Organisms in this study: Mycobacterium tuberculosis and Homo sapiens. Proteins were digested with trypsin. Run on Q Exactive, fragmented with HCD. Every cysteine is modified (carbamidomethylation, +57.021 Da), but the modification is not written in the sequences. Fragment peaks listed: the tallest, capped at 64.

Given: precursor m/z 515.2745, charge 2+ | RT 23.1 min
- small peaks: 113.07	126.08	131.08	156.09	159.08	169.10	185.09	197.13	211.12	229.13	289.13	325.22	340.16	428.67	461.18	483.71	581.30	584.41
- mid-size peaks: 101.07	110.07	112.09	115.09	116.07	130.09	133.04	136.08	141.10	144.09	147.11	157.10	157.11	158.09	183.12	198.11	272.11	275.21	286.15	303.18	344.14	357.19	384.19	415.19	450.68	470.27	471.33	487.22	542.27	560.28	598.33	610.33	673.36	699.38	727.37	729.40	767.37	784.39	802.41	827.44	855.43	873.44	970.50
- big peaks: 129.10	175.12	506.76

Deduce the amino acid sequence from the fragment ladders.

At charge 2+, a precursor m/z of 515.2745 gives a neutral mass of 1028.534 Da.

y series, read from the C-terminus, starting from water plus a proton (19.018):
y1 175.12: +156.10 = R
y 303.18: +128.06 = a mass that would fit Q, or A + G
y 560.28: +257.10 = a mass that would fit A + W, or C(+57.02) + P, or E + Q
y 673.36: +113.08 = L/I
y 802.41: +129.05 = E
y 873.44: +71.03 = A
The whole peptide (MH+) lies 156.10 above the last y ion, matching R

b series from the N-terminal end, starting value H+ (1.007):
b 357.19: +356.18 = an open gap
b 470.27: +113.08 = L/I
b 598.33: +128.06 = Q
b 727.37: +129.04 = E
b 784.39: +57.02 = G
b 855.43: +71.04 = A
Delta mass, final b ion to full peptide (MH+ minus water): 156.10 = R

The spectrum matches RAELQEGAR, whose calculated mass is 1028.536 Da. The masses do not tell L from I, so that choice is not read from the ladders.

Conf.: 99%
Peak assignments: 175.12 [y(1)]; 506.76 [precursor-NH3++]; 158.09 [y(1)-NH3]; 303.18 [y(3)]; 873.44 [y(8)]; 112.09 [imm R-NH3]; 415.19 [y(4)-NH3]; 673.36 [y(6)]; 560.28 [y(5)]; 727.37 [b(6)]; 827.44 [a(8)]; 598.33 [b(5)]; 384.19 [b(7)-NH3++]; 357.19 [b(3)]; 699.38 [a(6)]; 784.39 [b(7)]; 802.41 [y(7)]; 286.15 [y(3)-NH3]; 157.11 [y(1)-H2O]; 101.07 [imm Q]; 470.27 [b(4)]; 542.27 [y(5)-H2O]; 855.43 [b(8)]; 767.37 [b(7)-NH3]; 211.12 [b(2)-NH3]; 229.13 [y(2)-NH3]; 340.16 [b(3)-NH3]; 581.30 [b(5)-NH3]